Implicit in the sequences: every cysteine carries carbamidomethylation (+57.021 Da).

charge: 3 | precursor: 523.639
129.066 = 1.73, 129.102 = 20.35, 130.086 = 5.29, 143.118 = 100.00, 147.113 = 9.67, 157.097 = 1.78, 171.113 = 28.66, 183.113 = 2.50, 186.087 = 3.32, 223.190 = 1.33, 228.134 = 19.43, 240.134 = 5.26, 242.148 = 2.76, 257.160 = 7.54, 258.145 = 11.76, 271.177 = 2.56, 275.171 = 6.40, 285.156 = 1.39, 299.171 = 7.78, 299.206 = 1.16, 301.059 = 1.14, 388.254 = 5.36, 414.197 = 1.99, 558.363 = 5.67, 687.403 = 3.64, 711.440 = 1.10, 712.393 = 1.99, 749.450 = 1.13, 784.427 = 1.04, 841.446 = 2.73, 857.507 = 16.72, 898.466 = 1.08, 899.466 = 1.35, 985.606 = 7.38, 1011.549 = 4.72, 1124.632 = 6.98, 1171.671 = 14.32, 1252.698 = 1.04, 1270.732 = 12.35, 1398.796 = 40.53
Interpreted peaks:
147.113,y1
275.171,y2
388.254,y3
558.363,y5
687.403,y6
857.507,y8
985.606,y9
1171.671,y11
1270.732,y12
1398.796,y14
171.113,b2
228.134,b3
299.171,b4
712.393,b8
1011.549,b11
129.102,y1-H2O
130.086,y1-NH3
257.160,y2-H2O
258.145,y2-NH3
143.118,a2
271.177,a4
129.066,internal GA
157.097,internal VG
242.148,internal LQ
285.156,internal GAVG
299.206,internal KGL
Interpretation: AVGAVGEKGLEGLLQK [secure, 99%]
Matched intensity: 91%; Bond coverage: 11 of 15; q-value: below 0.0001; Organism: Nitrososphaera viennensis; Precursor neutral mass: 1567.895 Da

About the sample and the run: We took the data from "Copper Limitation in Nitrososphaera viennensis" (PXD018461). Organism: Nitrososphaera viennensis EN76. Experimental condition: strain: EN76; material: cells; treatment: copper limitation (TETA chelator); time: 13 days; extract: TRIzol protein extract. Protein cleavage by trypsin. For these measurements the instrument was Q Exactive Plus. Where isotope peaks gave a fragment's charge, it was converted to its singly charged m/z.